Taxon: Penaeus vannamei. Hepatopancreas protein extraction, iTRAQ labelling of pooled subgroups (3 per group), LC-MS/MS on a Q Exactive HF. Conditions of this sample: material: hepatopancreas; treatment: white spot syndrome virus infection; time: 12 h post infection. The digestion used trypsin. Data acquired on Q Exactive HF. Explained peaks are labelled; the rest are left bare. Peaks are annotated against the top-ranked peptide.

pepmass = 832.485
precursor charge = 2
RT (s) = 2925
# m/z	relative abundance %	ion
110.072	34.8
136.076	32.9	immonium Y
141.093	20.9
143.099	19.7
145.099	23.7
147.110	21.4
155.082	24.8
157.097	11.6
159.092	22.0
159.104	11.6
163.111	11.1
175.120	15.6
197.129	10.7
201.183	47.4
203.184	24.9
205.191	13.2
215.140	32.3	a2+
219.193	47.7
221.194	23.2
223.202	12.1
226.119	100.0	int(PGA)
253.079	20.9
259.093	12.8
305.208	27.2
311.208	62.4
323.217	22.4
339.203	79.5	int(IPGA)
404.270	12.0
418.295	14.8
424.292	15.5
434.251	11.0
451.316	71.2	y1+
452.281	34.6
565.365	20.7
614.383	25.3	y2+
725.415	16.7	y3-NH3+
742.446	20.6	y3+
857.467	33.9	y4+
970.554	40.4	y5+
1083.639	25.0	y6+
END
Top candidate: EIPGAIILDQYK[+304.2054] (almost certain)
Calculated mass: 1662.9499 Da
Matched intensity: 42%
Backbone bonds with an ion: 6 of 11
Organism: Penaeus vannamei
Neutral mass: 1662.955 Da